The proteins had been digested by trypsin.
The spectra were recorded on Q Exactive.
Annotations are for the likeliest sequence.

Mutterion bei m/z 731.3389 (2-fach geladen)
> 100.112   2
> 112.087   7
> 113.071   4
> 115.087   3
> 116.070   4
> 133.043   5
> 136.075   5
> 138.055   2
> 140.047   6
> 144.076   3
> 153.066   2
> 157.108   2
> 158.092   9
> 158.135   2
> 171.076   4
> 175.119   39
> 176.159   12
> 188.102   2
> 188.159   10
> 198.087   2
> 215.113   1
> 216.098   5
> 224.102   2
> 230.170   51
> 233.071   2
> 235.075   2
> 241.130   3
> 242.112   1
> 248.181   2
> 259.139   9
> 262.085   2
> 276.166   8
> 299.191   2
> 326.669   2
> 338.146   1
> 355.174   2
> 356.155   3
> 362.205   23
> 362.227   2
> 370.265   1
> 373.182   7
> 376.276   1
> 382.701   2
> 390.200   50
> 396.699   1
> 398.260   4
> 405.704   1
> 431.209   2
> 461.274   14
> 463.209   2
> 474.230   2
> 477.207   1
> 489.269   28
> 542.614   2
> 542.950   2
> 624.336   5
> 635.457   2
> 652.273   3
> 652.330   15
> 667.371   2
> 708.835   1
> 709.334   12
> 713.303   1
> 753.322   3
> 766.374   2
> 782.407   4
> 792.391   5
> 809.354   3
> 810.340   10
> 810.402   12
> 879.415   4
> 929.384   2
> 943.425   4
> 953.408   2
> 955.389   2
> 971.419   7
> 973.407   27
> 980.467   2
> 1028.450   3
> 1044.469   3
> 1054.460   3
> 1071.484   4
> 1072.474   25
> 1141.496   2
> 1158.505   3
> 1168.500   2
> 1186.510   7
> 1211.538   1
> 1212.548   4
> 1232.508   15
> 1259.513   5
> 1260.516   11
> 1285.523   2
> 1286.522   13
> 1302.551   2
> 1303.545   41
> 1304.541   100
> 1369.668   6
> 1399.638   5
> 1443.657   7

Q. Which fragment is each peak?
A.
y(1): 175.12
y(2): 276.17
y(5): 652.27
y(6): 753.32
y(7): 810.34
y(8): 973.41
y(9): 1072.47
b(1): 390.20
b(2): 489.27
b(3): 652.33
b(5): 810.40
b(7): 1071.48
b(8): 1186.51
y(1)-H2O: 157.11
y(1)-NH3: 158.09
y(2)-NH3: 259.14
y(3)-H2O: 373.18
y(4)-H2O: 474.23
y(8)-H2O: 955.39
y(9)-H2O: 1054.46
b(5)-H2O: 792.39
b(8)-H2O: 1168.50
a(1): 362.21
a(2): 461.27
a(3): 624.34
a(5): 782.41
a(8): 1158.51
TC[Carbamidomethyl] internal: 262.09
imm(R-NH3): 112.09
imm(C(cam)): 133.04
imm(Y): 136.08
cleaved tag: 230.17

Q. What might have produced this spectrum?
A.
* [TMT6plex]-C[Carbamidomethyl]VYGTC[Carbamidomethyl]TN[Deamidated]TR (fairly confident)